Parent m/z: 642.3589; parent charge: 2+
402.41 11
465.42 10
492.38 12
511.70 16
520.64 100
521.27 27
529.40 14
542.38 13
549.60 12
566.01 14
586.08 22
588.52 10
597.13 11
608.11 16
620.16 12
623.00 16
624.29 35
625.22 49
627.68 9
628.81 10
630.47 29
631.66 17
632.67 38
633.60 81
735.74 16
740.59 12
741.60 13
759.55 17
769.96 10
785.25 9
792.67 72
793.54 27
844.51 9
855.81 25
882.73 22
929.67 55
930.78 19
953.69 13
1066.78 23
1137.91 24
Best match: LLQHGFADAIAK (very strong)
Precursor mass error: -0.1 ppm
Intensity explained: 56%
Residues the ladder does not order: L2-Q3, A7-D8
Identified fragments:
402.41: y4
588.52: y6
735.74: y7
792.67: y8
929.67: y9
465.42: y9++
586.08: y11++
492.38: b4
549.60: b5
882.73: b8
953.69: b9
1066.78: b10
1137.91: b11
520.64: y10-H2O++
633.60: precursor-H2O++
793.54: y8 isotope
930.78: y9 isotope

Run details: The sample under study is from Selaginella moellendorffii. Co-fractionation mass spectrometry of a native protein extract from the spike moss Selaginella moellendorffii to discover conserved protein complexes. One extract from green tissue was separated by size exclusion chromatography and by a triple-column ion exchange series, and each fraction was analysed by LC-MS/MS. Conditions of this sample: run type: fraction series; material: green tissue; extract: native protein extract, size exclusion chromatography; fraction: SEC fraction 03. The peptides result from digestion with trypsin. Spectra from Orbitrap Fusion Lumos. Fragment m/z values are accurate only to about 0.5.